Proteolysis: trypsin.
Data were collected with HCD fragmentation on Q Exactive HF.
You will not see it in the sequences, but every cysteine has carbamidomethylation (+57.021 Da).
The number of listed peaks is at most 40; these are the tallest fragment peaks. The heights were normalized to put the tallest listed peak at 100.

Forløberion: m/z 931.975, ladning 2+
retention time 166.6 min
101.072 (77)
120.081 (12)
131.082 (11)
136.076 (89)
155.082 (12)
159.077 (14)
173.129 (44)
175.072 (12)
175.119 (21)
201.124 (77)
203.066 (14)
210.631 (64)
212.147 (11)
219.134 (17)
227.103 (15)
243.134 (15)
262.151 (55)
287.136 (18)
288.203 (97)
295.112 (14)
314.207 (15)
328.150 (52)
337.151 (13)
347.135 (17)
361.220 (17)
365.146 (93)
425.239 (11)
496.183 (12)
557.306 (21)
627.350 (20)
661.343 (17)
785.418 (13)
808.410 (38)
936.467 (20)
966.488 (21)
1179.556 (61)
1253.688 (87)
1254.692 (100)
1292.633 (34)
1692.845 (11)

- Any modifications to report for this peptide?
  No modification to report.

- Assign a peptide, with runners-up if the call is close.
  1) SLLEQLNEQFNWVSR	almost certain

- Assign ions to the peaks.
  101.072 Q immonium; 120.081 F immonium; 173.129 a2; 175.119 y1; 201.124 b2; 262.151 y2; 314.207 b3; 361.220 y3; 425.239 b4-H2O; 661.343 y5; 808.410 y6; 936.467 y7; 1179.556 y9; 1292.633 y10

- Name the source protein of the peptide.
  Clusterin (CLU, P10909), residues 357 to 371.